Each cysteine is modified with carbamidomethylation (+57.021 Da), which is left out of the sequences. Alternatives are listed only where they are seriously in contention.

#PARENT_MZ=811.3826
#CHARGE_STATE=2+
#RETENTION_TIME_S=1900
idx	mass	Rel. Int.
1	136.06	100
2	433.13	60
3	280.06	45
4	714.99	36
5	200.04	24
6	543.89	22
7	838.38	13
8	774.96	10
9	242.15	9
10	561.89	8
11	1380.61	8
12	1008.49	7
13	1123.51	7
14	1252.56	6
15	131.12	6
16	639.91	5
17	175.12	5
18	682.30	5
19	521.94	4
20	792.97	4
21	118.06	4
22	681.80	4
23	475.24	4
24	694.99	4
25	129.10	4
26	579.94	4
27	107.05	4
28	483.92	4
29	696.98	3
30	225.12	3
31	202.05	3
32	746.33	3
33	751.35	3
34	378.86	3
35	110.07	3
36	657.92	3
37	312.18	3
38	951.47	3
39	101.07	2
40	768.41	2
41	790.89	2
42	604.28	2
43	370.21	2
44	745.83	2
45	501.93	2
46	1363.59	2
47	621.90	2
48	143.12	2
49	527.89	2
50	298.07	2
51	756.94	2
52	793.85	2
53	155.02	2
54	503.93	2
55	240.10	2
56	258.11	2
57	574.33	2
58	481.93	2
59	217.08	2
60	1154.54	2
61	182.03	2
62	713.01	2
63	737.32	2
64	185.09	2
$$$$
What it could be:
1. LQQEDGISFEYHR | secure
Mods: none; Formula: C71H104N20O24; Error: -1.6 ppm; Bond coverage: 11 of 12; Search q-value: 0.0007; Protein: Carboxypeptidase E (CPE, P16870); Position in protein: 43-55; Protein's organism: Homo sapiens; Stretches of unproven order: L1-Q2
Interpreted peaks: y1 +R (175.12); y2 +H (312.18); y3 +Y (475.24); y4 +E (604.28); y5 +F (751.35); y6 +S (838.38); y7 +I (951.47); y8 +G (1008.49); y9 +D (1123.51); y10 +E (1252.56); y11 +Q (1380.61); b2 +LQ (242.15); b3 +Q (370.21); y11-17 (1363.59); y11-18^2+ (681.80); y11-17^2+ (682.30); y12-18^2+ (745.83); y12-17^2+ (746.33); b2-17 (225.12); immonium Q (101.07); immonium H (110.07)

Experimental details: The biological material was derived from Homo sapiens. The sample: material: recombinant tau 0N4R protein; genotype: wild type tau; treatment: PKA then GSK-3beta phosphorylation. Proteolysis: trypsin. Mass spectrometer: Q Exactive.